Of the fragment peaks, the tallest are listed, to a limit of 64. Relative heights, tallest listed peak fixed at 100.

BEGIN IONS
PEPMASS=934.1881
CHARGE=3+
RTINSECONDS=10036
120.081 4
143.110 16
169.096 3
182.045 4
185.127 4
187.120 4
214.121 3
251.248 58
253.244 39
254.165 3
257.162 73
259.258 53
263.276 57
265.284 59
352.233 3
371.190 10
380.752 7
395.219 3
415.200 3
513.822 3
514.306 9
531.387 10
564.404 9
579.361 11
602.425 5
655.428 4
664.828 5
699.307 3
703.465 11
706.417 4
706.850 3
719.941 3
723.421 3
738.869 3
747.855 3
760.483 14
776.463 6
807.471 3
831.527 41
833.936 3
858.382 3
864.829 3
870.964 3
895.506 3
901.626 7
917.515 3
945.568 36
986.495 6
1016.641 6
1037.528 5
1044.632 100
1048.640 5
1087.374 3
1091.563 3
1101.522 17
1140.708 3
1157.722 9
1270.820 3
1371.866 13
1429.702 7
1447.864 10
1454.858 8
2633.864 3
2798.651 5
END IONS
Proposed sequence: (tmtpro)-ILATGANVILTTGGIDDM(ox)C(cam)LK(tmtpro) (confident, 99%)
Chemical formula: C109[13C]14H212N26[15N]4O38S2; Cleavages seen: 14 of 20; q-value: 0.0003; Protein's organism: Cricetulus griseus; Neutral mass: 2799.542 Da; Order taken from the database: I1-L2, G13-I15, D17-C19, L20-K21
Fragment matches:
* 531.387 = b2+
* 564.404 = y2+
* 602.425 = b3+
* 664.828 = y9++
* 703.465 = b4+
* 706.850 = y10-NH3++
* 760.483 = b5+
* 807.471 = y4-CH4SO+
* 831.527 = b6+
* 945.568 = b7+
* 986.495 = y5+
* 1016.641 = a8+
* 1037.528 = y6-CH4SO+
* 1044.632 = b8+
* 1091.563 = y18-NH3++
* 1101.522 = y6+
* 1140.708 = b9-NH3+
* 1157.722 = b9+
* 1270.820 = b10+
* 1371.866 = b11+
* 1429.702 = y10+

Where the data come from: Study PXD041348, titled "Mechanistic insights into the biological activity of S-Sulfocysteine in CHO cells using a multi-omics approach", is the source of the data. The sample originates from Cricetulus griseus. Enzyme: trypsin. The experiment used timsTOF Pro as its mass spectrometer.